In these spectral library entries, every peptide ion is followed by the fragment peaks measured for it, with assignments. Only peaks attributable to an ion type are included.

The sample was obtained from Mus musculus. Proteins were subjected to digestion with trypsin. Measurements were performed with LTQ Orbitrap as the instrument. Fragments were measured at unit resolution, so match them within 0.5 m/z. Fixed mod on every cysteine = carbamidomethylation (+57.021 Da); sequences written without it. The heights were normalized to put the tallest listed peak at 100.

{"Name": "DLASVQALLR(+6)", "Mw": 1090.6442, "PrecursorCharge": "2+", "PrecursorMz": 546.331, "masses": [537.26, 863.44, 792.41, 606.32, 705.39, 478.29, 294.32, 798.31, 432.35, 229.15, 864.29, 407.27, 387.19, 300.10, 780.26, 614.24], "heights": [100, 76, 76, 62, 33, 31, 31, 26, 26, 20, 18, 17, 14, 14, 12, 11], "annotation": ["p-H2O++", "y8", "y7", "y5", "y6", "y4", "y2", "b8", "y8++", "b2", "y8 isotope", "y3", "b4", "b3", "b8-H2O", "b6"]}
How sure: confident, 99%